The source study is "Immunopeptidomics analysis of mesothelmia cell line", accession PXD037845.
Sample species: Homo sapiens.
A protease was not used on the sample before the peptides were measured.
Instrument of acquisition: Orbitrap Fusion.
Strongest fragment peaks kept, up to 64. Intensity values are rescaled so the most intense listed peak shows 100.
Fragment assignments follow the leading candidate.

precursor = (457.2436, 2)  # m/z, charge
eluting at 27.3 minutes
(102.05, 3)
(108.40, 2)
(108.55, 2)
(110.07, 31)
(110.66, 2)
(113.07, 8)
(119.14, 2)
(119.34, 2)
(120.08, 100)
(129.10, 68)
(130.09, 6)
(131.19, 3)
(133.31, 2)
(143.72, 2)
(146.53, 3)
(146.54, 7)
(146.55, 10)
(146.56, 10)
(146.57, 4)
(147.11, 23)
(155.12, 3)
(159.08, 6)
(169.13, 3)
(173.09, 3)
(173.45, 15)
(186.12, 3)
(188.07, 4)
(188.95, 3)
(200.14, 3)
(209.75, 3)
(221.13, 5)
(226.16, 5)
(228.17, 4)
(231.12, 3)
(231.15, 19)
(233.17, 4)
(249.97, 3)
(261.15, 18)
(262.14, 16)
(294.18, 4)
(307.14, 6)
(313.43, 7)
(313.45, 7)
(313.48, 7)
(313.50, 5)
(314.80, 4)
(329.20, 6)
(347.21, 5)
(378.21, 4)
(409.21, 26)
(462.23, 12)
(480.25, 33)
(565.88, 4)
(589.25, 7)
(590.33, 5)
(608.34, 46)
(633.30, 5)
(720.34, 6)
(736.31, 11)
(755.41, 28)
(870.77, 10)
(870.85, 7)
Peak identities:
147.11 → y_1 +K
262.14 → y_2 +D
409.21 → y_3 +F
480.25 → y_4 +A
608.34 → y_5 +K
755.41 → y_6 +F
378.21 → y_6 2+
159.08 → b_2 +GT
129.10 → y_1-H2O
130.09 → y_1-NH3
462.23 → y_4-H2O
590.33 → y_5-H2O
200.14 → internal KA
347.21 → internal FKA
120.08 → immonium F
Possible sequences: {"GTFKAFDK": "99%"}
Formula: C43H64N10O12 | Monoisotopic mass: 912.4705 Da | Precursor mass error: +2.3 ppm | Matched intensity: 57% | Bonds covered: 6 of 7 | Neutral mass: 912.473 Da